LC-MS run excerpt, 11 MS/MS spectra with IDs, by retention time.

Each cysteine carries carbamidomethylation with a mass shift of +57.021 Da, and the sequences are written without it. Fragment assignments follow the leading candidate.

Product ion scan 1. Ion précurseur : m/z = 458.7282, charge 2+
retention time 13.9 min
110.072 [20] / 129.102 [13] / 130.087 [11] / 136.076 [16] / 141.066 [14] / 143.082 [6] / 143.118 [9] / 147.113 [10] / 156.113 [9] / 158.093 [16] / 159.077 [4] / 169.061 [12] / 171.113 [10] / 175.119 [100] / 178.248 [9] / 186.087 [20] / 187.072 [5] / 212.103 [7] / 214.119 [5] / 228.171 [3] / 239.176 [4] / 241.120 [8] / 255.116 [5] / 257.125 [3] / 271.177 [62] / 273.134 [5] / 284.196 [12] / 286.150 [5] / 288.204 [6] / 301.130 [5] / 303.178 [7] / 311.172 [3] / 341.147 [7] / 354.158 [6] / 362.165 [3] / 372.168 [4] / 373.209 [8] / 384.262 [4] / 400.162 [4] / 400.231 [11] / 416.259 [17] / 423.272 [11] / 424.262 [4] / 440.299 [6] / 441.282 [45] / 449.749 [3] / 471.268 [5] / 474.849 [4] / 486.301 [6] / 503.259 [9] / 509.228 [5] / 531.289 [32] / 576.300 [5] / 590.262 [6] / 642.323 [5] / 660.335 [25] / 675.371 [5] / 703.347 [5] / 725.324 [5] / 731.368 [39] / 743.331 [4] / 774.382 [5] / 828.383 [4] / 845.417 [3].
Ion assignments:
175.119 → y1 +R
303.178 → y2 +Q
416.259 → y3 +L
531.289 → y4 +D
660.335 → y5 +E
731.368 → y6 +A
845.417 → y7 +N
186.087 → b2 +AN
257.125 → b3 +A
286.150 → y2-17
642.323 → y5-18
828.383 → y7-17
169.061 → b2-17
158.093 → a2
Top hit: ANAEDLQR
Confidence: near certain

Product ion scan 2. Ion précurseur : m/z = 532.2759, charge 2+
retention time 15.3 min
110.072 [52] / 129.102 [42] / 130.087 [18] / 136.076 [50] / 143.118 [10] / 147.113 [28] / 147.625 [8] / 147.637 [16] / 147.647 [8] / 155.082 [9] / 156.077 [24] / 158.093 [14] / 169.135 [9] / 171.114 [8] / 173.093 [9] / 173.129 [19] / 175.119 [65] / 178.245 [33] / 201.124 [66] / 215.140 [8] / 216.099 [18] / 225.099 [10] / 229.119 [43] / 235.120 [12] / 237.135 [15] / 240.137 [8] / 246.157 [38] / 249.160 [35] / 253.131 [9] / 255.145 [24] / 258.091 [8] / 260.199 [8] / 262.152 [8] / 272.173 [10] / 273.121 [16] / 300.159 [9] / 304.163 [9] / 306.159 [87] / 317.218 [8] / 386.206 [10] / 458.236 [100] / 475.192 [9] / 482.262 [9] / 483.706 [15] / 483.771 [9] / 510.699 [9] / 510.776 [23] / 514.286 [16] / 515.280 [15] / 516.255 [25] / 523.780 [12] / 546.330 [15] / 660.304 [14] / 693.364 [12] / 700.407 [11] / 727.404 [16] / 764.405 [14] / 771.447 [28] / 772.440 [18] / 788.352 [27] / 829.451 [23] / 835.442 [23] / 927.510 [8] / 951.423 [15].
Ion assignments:
147.113 → y1 +K
546.330 → y6
693.364 → y7 +M(ox)
764.405 → y8 +A
835.442 → y9 +A
229.119 → b2 +VE
300.159 → b3 +A
660.304 → b7
129.102 → y1-18
130.087 → y1-17
700.407 → y8-64
771.447 → y9-64
201.124 → a2
Top hit: VEAAM(ox)AATGVK
Confidence: near certain

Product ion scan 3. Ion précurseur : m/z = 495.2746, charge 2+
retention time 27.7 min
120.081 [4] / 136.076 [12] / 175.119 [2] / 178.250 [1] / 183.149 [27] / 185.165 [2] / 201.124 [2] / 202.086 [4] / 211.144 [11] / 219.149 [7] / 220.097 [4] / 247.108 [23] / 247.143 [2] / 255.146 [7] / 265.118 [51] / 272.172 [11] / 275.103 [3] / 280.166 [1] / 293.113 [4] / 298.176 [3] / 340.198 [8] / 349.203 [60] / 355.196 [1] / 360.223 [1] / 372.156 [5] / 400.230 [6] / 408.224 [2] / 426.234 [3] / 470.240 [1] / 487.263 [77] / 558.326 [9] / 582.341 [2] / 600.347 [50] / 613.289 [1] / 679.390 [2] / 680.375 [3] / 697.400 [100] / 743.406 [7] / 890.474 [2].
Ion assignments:
360.223 → y4
558.326 → y6 +PT
743.406 → y8 +GQ
890.474 → y9 +F
247.143 → b2 +VF
219.149 → a2
120.081 → imm F
Top hit: VFGQPTGVGK
Confidence: very likely

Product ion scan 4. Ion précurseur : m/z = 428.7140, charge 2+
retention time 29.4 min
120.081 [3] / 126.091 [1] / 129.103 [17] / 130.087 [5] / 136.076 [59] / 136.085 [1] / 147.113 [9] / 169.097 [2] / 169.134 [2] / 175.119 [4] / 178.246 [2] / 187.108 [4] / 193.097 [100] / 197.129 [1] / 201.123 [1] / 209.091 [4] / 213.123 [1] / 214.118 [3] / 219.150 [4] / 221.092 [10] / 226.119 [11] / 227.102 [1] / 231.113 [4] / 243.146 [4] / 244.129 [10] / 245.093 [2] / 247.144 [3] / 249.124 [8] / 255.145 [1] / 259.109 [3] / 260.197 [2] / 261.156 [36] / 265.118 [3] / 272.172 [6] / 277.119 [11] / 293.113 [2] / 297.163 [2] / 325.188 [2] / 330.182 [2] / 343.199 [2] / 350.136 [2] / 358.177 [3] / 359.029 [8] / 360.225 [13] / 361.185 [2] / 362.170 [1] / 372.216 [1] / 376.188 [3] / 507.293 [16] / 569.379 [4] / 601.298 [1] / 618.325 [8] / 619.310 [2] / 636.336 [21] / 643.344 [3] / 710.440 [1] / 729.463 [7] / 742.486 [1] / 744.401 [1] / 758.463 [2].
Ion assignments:
147.113 → y1 +K
261.156 → y2 +N
360.225 → y3 +V
507.293 → y4 +F
636.336 → y5 +E
221.092 → b2 +GY
350.136 → b3 +E
129.103 → y1-18
130.087 → y1-17
243.146 → y2-18
244.129 → y2-17
343.199 → y3-17
618.325 → y5-18
619.310 → y5-17
193.097 → a2
214.118 → internal VN
219.150 → internal FV-28
247.144 → internal FV
249.124 → internal EF-28
259.109 → internal EF-18
265.118 → internal YE-28
277.119 → internal EF
293.113 → internal YE
358.177 → internal EFV-18
361.185 → internal FVN
376.188 → internal EFV
120.081 → imm F
136.076 → imm Y
Top hit: GYEFVNK
Confidence: near certain

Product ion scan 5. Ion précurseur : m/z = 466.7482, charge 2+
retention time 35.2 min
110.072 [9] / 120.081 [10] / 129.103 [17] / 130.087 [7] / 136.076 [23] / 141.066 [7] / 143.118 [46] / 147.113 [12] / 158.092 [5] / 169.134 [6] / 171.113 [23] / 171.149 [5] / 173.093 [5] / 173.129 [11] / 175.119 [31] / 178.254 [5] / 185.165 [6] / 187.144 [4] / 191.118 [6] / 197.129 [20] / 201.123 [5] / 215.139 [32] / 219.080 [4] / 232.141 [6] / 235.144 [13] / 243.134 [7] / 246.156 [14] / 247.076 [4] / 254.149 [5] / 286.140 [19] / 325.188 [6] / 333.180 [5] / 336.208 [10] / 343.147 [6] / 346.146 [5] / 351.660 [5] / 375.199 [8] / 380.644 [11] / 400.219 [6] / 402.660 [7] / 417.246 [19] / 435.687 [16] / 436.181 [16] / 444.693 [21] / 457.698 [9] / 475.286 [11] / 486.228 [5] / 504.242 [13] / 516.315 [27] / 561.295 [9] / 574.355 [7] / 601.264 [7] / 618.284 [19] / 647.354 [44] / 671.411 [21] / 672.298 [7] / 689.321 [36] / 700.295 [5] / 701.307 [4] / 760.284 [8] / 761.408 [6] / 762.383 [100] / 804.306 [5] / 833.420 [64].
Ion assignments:
175.119 → y1 +R
417.246 → y3 +LE
516.315 → y4 +V
647.354 → y5 +M
762.383 → y6 +D
833.420 → y7 +A
171.113 → b2 +VA
286.140 → b3 +D
158.092 → y1-17
400.219 → y3-17
143.118 → a2
215.139 → internal LE-28
219.080 → internal DM-28
243.134 → internal LE
247.076 → internal DM
346.146 → internal DMV
Top hit: VADMVLER
Confidence: near certain

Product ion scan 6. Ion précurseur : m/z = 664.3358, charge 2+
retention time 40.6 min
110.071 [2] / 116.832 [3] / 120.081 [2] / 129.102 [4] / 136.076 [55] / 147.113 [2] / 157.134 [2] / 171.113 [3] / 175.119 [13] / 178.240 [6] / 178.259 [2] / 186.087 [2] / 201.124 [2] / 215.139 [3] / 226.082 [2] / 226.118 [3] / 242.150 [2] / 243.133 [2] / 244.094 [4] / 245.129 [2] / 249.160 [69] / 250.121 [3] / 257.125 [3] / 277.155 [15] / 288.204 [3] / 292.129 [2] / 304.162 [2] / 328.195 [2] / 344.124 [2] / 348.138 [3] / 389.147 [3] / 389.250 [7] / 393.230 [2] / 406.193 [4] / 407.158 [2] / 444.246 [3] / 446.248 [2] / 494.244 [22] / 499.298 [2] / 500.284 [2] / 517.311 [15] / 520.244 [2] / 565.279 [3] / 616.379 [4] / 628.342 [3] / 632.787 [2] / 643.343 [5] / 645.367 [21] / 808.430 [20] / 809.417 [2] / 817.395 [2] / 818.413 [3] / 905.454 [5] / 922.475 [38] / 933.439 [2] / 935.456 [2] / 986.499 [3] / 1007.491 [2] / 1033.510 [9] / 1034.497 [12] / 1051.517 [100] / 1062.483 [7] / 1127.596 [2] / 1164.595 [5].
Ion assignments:
175.119 → y1 +R
288.204 → y2 +L
389.250 → y3 +T
517.311 → y4 +Q
645.367 → y5 +Q
808.430 → y6 +Y
922.475 → y7 +N
1051.517 → y8 +E
1164.595 → y9 +I
277.155 → b2 +YI
406.193 → b3 +E
520.244 → b4 +N
499.298 → y4-18
500.284 → y4-17
628.342 → y5-17
905.454 → y7-17
1033.510 → y8-18
1034.497 → y8-17
249.160 → a2
215.139 → internal TL
226.082 → internal EN-18
243.133 → internal IE
244.094 → internal EN
257.125 → internal QQ
292.129 → internal YQ
389.147 → internal ENY-18
407.158 → internal ENY
136.076 → imm Y
Top hit: YIENYQQTLR
Confidence: near certain

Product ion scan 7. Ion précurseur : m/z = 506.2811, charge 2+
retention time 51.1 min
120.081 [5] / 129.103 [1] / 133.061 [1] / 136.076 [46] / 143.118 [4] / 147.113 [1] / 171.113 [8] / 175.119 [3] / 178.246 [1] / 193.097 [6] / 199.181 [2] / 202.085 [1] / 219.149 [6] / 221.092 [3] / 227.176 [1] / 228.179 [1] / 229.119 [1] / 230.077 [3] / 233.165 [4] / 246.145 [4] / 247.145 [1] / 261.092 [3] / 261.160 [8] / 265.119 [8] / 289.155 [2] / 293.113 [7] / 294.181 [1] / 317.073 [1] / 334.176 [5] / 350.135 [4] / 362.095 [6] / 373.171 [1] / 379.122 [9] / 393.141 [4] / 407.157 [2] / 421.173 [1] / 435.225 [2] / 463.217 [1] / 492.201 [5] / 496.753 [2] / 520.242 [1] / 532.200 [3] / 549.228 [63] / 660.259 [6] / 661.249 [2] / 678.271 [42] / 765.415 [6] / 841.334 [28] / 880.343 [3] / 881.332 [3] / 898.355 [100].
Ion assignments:
147.113 → y1 +K
294.181 → y2 +F
765.415 → y7
247.145 → b2 +FV
334.176 → b3 +S
463.217 → b4 +E
520.242 → b5 +G
129.103 → y1-18
219.149 → a2
435.225 → a4
120.081 → imm F
Top hit: FVSEGVVFK
Confidence: very likely

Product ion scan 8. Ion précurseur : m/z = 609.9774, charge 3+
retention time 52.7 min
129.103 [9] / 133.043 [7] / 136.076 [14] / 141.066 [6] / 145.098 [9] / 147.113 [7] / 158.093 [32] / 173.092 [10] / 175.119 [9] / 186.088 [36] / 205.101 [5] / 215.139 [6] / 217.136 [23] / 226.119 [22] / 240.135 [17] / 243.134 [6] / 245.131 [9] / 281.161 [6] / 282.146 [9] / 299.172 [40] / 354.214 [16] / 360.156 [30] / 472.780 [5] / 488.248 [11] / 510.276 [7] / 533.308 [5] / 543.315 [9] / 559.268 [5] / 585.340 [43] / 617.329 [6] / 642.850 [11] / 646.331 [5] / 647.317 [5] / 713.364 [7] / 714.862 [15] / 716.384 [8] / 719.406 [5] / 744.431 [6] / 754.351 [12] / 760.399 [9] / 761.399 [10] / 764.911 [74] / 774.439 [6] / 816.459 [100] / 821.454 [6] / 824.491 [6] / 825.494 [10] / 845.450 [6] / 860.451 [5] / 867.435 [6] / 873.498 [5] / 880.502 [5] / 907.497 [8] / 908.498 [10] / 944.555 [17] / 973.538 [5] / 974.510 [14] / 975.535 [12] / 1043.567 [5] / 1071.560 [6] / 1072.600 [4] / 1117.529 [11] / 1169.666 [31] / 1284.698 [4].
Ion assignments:
175.119 → y1 +R
488.248 → y4 +PSE
754.351 → y6 +HE
867.435 → y7 +L
1117.529 → y9 +SY
559.268 → y9^2
714.862 → y12^2 +PTI
173.092 → b2 +TA
158.093 → y1-17
145.098 → a2
136.076 → imm Y
Top hit: TALNPTISYLHEPSER
Confidence: very likely

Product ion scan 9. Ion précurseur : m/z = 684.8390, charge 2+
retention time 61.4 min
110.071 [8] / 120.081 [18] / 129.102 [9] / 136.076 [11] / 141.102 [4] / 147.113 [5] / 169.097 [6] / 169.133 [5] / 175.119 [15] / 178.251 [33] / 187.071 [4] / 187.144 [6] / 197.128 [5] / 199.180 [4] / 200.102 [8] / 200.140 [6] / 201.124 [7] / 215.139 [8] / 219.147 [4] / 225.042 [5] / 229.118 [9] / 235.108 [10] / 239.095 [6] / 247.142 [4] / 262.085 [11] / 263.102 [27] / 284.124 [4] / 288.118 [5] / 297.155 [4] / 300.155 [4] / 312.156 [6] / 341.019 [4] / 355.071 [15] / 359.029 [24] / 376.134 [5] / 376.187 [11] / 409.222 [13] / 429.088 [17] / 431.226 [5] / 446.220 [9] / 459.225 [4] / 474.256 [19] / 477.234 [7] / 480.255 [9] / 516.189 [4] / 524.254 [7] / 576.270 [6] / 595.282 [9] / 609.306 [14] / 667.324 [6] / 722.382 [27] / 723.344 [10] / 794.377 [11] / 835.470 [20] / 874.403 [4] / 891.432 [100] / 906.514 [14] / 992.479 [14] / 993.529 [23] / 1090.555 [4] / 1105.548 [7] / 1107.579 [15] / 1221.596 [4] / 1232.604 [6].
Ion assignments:
175.119 → y1 +R
480.255 → y4 +GFT
609.306 → y5 +E
722.382 → y6 +L
835.470 → y7 +I
906.514 → y8 +A
993.529 → y9 +S
1107.579 → y10 +N
262.085 → b2 +M(ox)N
376.134 → b3 +N
1090.555 → y10-17
516.189 → b5-18
300.155 → internal LEG
120.081 → imm F
Top hit: M(ox)NNSAILEGFTR
Confidence: very likely
Likely co-fragmented peptide: FDLTPAQADAYR (2+), giving b2 263.102, b3 376.187, y3 409.222, b4 477.234, y5 595.282, y6 723.344, y7 794.377, y8 891.432, y9 992.479

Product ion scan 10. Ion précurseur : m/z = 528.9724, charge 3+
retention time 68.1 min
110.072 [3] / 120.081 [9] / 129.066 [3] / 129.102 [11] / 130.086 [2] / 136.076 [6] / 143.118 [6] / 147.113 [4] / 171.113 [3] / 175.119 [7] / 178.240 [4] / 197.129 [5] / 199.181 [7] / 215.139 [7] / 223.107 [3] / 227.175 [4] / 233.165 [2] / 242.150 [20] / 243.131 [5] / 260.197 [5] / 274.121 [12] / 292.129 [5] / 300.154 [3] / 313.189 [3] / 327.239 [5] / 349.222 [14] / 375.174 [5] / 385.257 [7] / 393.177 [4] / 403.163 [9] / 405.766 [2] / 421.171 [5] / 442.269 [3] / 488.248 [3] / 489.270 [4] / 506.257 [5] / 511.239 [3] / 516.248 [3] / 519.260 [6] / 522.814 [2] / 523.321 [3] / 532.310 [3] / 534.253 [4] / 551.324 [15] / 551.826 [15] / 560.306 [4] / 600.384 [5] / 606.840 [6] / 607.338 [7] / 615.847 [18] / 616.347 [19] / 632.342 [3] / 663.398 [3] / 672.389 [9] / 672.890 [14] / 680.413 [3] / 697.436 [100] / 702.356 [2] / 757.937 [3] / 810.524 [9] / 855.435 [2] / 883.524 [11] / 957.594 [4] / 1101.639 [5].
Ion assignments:
175.119 → y1 +R
385.257 → y3 +PI
600.384 → y5 +SK
697.436 → y6 +P
349.222 → y6^2
810.524 → y7 +I
405.766 → y7^2
957.594 → y8 +F
522.814 → y9^2 +S
1101.639 → y10 +G
551.324 → y10^2
615.847 → y11^2 +E
672.389 → y12^2 +L
129.066 → b2 +AG
242.150 → b3 +L
680.413 → y6-17
606.840 → y11-18^2
607.338 → y11-17^2
143.118 → internal GL-28
171.113 → internal GL
199.181 → internal LL-28
227.175 → internal LL
274.121 → internal GSF-18
292.129 → internal GSF
300.154 → internal LEG
313.189 → internal PSK
421.171 → internal EGSF
523.321 → internal PSKPI
120.081 → imm F
551.826 → y10^2 M+1
616.347 → y11^2 M+1
672.890 → y12^2 M+1
Top hit: AGLLEGSFIPSKPIR
Confidence: very likely

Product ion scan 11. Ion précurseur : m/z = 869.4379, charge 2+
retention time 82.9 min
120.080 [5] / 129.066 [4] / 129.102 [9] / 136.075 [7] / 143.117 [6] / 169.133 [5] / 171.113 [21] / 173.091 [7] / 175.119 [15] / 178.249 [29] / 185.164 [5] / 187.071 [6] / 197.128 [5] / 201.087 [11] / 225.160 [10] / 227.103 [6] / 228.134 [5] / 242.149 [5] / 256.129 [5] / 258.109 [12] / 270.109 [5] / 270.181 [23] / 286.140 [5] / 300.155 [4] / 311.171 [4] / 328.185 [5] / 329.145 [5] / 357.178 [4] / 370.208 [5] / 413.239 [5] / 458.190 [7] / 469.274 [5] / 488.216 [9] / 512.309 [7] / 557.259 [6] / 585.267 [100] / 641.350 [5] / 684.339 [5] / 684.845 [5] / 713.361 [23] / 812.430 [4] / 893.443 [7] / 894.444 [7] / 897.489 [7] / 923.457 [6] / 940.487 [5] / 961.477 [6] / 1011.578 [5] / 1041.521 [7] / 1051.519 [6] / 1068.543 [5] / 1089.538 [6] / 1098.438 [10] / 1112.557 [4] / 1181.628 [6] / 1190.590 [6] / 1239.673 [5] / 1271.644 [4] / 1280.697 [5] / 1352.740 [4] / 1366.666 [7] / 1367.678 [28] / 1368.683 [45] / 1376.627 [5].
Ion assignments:
488.216 → y4
585.267 → y5 +P
713.361 → y6 +K
812.430 → y7 +V
940.487 → y8 +Q
1068.543 → y9 +Q
1181.628 → y10 +L
1280.697 → y11 +V
201.087 → b2 +AE
329.145 → b4 +AG
458.190 → b5 +E
557.259 → b6 +V
923.457 → y8-17
1051.519 → y9-17
173.091 → a2
258.109 → internal EAG
286.140 → internal GEV
357.178 → internal AGEV
370.208 → internal LQQ
469.274 → internal VLQQ
Top hit: AEAGEVLQQVKPPEGW
Confidence: very likely

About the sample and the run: The sample is from Moorella thermoacetica ATCC 39073. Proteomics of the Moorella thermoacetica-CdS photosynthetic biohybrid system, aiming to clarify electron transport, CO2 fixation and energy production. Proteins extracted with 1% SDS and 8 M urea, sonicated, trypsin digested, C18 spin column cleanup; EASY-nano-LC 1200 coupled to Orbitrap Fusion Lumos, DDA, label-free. Sample details: strain: ATCC 39073. Proteins were digested with trypsin. Fragmentation by HCD; spectra measured on Orbitrap Fusion Lumos.